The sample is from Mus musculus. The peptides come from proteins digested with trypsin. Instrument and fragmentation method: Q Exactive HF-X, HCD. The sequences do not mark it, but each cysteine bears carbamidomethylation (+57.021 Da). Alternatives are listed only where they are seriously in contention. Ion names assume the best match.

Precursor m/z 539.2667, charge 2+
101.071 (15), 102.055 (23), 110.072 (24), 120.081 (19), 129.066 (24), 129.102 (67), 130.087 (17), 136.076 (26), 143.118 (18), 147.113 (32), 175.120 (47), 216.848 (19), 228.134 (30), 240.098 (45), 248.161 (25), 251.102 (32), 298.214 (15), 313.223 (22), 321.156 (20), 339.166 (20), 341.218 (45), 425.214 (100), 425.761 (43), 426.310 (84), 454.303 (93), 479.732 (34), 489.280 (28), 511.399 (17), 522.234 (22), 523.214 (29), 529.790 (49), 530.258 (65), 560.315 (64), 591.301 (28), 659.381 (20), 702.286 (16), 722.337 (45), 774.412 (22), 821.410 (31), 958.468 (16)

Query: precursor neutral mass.
1076.519 Da; that is (m/z − 1.00728) times 2.

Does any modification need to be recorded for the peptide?
Negative.

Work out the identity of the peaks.
y1 (147.11) | y2 (248.16) | y5 (591.30) | y6 (722.34) | y7 (821.41) | y1-H2O (129.10) | y1-NH3 (130.09) | b2-NH3 (240.10) | b3-NH3 (339.17) | a1 (101.07) | p-H2O++ (530.26) | immonium E (102.06)

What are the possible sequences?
{"QQVMDEVTK": 0.99}

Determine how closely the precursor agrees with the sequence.
The calculated m/z comes out at 539.2659, for an error of +1.5 ppm.

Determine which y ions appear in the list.
y1, y2, y5, y6 and y7.

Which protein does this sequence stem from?
Mitochondrial calcium uniporter regulator 1 (Mcur1, Q9CXD6), residues 239 to 247.